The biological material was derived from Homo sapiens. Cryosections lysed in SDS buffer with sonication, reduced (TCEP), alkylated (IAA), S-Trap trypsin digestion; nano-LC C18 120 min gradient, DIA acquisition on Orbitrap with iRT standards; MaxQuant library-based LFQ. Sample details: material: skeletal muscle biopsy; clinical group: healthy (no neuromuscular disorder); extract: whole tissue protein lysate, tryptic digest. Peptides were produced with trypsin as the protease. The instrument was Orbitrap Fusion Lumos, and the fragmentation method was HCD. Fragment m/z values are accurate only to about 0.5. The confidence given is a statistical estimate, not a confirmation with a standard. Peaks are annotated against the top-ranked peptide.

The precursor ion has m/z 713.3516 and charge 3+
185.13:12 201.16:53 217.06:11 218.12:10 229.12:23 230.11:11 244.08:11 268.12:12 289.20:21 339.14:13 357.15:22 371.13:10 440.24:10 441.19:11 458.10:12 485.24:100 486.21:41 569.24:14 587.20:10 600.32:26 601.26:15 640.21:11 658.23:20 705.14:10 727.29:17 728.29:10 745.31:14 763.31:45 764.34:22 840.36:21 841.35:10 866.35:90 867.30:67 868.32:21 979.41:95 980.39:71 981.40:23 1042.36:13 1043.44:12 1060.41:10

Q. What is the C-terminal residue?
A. Lysine, i.e. K.

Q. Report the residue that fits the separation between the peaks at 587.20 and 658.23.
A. A residue mass of 71.04, that of alanine (A), matches the observed gap of 71.03.

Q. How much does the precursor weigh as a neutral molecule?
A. Subtract 1.00728 from the m/z and multiply the result by 3: 2137.033 Da.

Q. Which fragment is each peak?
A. y2 = 218.12; y3 = 289.20; y5 = 485.24; y6 = 600.32; y7 = 763.31; y8 = 866.35; y9 = 979.41; b2 = 229.12; b3 = 357.15; b4 = 458.10; b5 = 587.20; b6 = 658.23; b7 = 745.31; b10 = 1060.41; y4-NH3 = 371.13; b3-H2O = 339.14; b4-H2O = 440.24; b4-NH3 = 441.19; b5-H2O = 569.24; b6-H2O = 640.21; b7-H2O = 727.29; b8-H2O = 840.36; a2 = 201.16; y5 iso1 = 486.21; y7 iso1 = 764.34; y9 iso1 = 980.39

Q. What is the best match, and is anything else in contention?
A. DLQTEASLDSVLCYDPVAAK
Estimated confidence: 99%

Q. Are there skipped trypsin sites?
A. None present.

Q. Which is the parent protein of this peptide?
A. Kelch-like protein 41 (KLHL41, O60662), residues 407 to 426.